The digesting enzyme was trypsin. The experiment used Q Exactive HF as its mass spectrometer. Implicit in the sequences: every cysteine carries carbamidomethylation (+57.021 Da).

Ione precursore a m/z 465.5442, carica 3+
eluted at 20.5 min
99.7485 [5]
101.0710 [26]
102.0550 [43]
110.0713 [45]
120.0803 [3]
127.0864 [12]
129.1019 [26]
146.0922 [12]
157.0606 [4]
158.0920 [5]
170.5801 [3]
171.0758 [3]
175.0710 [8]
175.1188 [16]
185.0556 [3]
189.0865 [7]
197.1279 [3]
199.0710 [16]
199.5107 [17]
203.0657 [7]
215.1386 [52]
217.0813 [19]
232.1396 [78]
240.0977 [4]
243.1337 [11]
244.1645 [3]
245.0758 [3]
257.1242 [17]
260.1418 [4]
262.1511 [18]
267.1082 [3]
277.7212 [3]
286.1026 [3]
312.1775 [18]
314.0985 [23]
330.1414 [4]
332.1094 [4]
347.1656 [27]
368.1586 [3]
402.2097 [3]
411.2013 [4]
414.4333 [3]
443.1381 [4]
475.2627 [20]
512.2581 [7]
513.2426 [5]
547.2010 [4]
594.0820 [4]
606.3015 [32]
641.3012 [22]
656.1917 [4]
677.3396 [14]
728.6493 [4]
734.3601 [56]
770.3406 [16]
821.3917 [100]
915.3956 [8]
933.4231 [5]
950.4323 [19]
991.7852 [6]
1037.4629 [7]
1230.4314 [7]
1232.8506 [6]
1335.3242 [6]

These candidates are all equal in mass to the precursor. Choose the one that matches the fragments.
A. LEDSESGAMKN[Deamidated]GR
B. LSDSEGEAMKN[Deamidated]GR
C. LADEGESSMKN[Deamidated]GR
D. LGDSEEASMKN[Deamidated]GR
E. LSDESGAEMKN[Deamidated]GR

Candidate A: LEDSESGAMKN[Deamidated]GR.

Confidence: firm
Fragment matches:
| m/z | ion |
|---|---|
| 102.0550 | imm(E) |
| 158.0920 | y1-NH3 |
| 175.0710 | internal-DS-CO |
| 175.1188 | y1 |
| 185.0556 | internal-DS-H2O |
| 189.0865 | internal-SE-CO |
| 199.0710 | internal-SE-H2O |
| 203.0657 | internal-DS |
| 215.1386 | a2 |
| 217.0813 | internal-SE |
| 232.1396 | y2 |
| 243.1337 | b2 |
| 245.0758 | internal-ED |
| 260.1418 | internal-MK |
| 314.0985 | internal-EDS-H2O |
| 330.1414 | y3-NH3 |
| 332.1094 | internal-EDS |
| 347.1656 | y3 |
| 411.2013 | y8(2+) |
| 475.2627 | y4 |
| 606.3015 | y5 |
| 677.3396 | y6 |
| 734.3601 | y7 |
| 821.3917 | y8 |
| 950.4323 | y9 |
| 1037.4629 | y10 |